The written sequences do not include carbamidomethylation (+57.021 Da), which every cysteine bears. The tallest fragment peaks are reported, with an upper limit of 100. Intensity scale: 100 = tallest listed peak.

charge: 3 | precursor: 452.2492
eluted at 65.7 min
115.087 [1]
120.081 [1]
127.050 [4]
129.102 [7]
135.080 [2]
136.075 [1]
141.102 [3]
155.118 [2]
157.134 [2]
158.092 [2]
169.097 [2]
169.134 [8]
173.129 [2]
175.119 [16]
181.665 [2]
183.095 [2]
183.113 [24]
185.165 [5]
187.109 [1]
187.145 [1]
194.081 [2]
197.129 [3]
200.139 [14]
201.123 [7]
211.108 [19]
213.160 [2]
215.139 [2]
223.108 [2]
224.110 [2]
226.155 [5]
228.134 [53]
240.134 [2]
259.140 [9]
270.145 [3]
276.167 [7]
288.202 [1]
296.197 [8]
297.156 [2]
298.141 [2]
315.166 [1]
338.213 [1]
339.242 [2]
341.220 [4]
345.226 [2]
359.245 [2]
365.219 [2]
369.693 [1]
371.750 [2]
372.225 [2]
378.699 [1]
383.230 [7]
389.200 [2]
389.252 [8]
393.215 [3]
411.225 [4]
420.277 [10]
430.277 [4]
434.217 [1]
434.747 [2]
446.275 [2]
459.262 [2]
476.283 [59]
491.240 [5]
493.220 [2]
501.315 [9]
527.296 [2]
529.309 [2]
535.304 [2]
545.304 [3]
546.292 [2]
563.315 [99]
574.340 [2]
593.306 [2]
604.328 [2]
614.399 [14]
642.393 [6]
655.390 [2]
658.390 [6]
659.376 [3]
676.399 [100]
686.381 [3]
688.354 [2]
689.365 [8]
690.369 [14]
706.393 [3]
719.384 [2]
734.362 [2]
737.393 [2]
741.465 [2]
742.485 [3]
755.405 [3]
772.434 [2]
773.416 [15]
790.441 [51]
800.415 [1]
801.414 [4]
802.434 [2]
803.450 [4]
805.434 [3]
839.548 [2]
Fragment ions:
175.119,y1
288.202,y2
430.277,y4
501.315,y5
614.399,y6
371.750,y7++
839.548,y8
420.277,y8++
535.304,y10++
158.092,y1-NH3
Top candidate: GDIDDPKLAAALR [90%]
Mods: none | Formula: C58H99N17O20 | Theoretical neutral mass: 1353.7252 Da | Matched intensity: 8% | Protein match: Uncharacterized protein Rv1480 (Rv1480, P9WLX5) | Order not shown by the fragments: G1-I3
Probably mixed in: LNLSSITR (2+), giving b2 228.134, y2 276.167, b3 341.220, y3 389.252, y4 476.283, y5 563.315, y6 676.399, y7 790.441

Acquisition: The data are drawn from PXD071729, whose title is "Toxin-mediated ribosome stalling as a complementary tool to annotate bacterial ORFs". This one is from Mycobacterium tuberculosis H37Rv. Cleavage enzyme: trypsin. Acquisition was done on Orbitrap Eclipse.